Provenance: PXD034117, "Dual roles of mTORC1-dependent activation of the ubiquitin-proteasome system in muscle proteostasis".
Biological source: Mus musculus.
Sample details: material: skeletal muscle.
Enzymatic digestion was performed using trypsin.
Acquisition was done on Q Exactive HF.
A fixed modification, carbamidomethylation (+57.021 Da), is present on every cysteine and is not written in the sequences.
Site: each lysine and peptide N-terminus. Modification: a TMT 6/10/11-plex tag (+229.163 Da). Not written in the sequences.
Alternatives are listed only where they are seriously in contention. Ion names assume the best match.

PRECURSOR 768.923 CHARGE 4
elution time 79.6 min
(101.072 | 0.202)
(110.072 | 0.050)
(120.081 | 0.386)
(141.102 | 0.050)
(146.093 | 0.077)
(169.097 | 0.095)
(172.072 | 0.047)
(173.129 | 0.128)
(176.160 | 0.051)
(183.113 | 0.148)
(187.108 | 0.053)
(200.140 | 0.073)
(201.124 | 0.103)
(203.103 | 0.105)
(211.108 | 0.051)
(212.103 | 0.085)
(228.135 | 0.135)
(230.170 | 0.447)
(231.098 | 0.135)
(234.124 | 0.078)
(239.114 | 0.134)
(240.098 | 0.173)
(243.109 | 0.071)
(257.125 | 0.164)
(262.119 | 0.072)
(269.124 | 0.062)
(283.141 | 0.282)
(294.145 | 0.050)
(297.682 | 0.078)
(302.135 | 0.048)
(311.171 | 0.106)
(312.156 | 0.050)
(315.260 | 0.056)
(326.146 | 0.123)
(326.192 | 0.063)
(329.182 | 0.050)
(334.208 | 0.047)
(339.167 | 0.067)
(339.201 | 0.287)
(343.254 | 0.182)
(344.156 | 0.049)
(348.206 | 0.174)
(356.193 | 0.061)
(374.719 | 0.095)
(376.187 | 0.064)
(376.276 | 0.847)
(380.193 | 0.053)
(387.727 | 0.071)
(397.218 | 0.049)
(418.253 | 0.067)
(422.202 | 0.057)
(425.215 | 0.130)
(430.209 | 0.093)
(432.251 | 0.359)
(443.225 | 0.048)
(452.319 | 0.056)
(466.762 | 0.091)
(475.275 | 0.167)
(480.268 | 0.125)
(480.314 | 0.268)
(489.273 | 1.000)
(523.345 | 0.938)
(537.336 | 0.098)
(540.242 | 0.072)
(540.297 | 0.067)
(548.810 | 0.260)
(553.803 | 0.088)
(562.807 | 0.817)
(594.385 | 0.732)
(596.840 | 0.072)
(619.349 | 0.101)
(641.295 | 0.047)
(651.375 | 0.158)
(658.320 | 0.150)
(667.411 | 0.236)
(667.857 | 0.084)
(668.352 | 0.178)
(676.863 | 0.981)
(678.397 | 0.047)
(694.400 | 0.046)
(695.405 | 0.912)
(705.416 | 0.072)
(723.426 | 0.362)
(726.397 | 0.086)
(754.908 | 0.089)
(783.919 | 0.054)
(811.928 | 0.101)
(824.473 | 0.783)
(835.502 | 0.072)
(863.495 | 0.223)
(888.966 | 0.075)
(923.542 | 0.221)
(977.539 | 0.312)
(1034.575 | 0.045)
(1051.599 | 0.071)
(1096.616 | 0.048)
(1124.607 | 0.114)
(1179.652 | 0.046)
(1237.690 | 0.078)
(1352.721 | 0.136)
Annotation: [(376.276, "y(1)+"), (523.345, "y(2)+"), (594.385, "y(3)+"), (723.426, "y(4)+"), (824.473, "y(5)+"), (923.542, "y(6)+"), (1051.599, "y(7)+"), (1179.652, "y(8)+"), (343.254, "b(1)+"), (480.314, "b(2)+"), (537.336, "b(3)+"), (297.682, "b(4)++"), (695.405, "b(5)+"), (348.206, "b(5)++"), (863.495, "b(7)+"), (432.251, "b(7)++"), (977.539, "b(8)+"), (489.273, "b(8)++"), (1124.607, "b(9)+"), (562.807, "b(9)++"), (1237.690, "b(10)+"), (619.349, "b(10)++"), (1352.721, "b(11)+"), (676.863, "b(11)++"), (726.397, "b(12)++"), (754.908, "b(13)++"), (811.928, "b(15)++"), (705.416, "y(4)-H2O+"), (1034.575, "y(7)-NH3+"), (339.201, "b(5)-H2O++"), (387.727, "b(6)-H2O++"), (480.268, "b(8)-H2O++"), (553.803, "b(9)-H2O++"), (667.857, "b(11)-H2O++"), (668.352, "b(11)-NH3++"), (888.966, "b(17)-H2O++"), (315.260, "a(1)+"), (452.319, "a(2)+"), (667.411, "a(5)+"), (835.502, "a(7)+"), (1096.616, "a(9)+"), (141.102, "internal PA-CO"), (169.097, "internal PA"), (172.072, "internal GGG"), (173.129, "internal TV-CO"), (183.113, "internal TV-H2O"), (200.140, "internal VQ-CO"), (201.124, "internal TV"), (203.103, "internal TE-CO"), (228.135, "internal VQ"), (231.098, "internal TE"), (234.124, "internal NF-CO"), (243.109, "internal GGGA"), (257.125, "internal QQ"), (262.119, "internal NF"), (283.141, "internal PAN"), (302.135, "internal TEA"), (311.171, "internal TVQ-H2O"), (329.182, "internal TVQ"), (356.193, "internal VQQ"), (376.187, "internal FLD"), (430.209, "internal PANF"), (658.320, "internal PANFLD"), (101.072, "imm Q"), (110.072, "imm H"), (120.081, "imm F"), (230.170, "intact tag")]
Sequence: LHGGTPANFLDVGGGATVQQVTEAFK
Conf.: confident
Next best: none close
Elemental formula: C132[13C]8H220N34[15N]2O41
Monoisotopic mass: 3071.6446 Da
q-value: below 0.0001
Measured neutral mass: 3071.663 Da
Order not fixed by the main ion series: P6-A7, A16-V18